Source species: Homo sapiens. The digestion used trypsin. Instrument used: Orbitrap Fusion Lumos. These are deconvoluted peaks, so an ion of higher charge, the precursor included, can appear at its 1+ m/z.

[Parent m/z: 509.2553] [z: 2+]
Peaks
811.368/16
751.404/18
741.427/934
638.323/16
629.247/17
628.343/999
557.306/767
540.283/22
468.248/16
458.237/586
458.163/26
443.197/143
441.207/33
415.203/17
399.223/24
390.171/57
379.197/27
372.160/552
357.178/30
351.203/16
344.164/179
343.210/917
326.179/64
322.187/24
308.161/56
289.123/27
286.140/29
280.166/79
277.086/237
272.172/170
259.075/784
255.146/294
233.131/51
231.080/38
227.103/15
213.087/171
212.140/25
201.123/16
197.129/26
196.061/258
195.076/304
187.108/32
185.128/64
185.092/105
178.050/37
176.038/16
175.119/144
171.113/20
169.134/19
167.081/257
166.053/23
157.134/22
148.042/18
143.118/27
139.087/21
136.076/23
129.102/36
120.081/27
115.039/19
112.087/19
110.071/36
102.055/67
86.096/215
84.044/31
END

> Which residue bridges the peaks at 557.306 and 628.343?
The match is alanine (A): gap 71.037, residue mass 71.037.

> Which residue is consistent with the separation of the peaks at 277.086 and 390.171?
They sit 113.085 apart, and that matches leucine or isoleucine (L/I) (residue mass 113.084).

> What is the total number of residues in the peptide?
9 amino acid residues.

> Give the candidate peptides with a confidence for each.
EM[Oxidation]LAVDAPR, probability 99%

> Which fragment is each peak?
- 628.343: y6
- 741.427: y7
- 343.210: y3
- 259.075: b2-H2O
- 557.306: y5
- 458.237: y4
- 372.160: b3-H2O
- 255.146: y2-NH3
- 277.086: b2
- 86.096: imm L/I
- 213.087: b2-CH4SO
- 272.172: y2
- 175.119: y1
- 443.197: b4-H2O
- 102.055: a1
- 326.179: y3-NH3
- 185.128: internal-LA
- 390.171: b3
- 441.207: y4-NH3
- 84.044: imm E-H2O
- 357.178: internal-AVDA
- 286.140: internal-AVD
- 143.118: internal-AV-CO
- 399.223: internal-LAVD
- 157.134: internal-LA-CO
- 540.283: y5-NH3
- 171.113: internal-AV
- 112.087: imm R-NH3

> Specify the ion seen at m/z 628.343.
It is y6 at m/z 628.343: the last 6 residues (AVDAPR), charge 1+.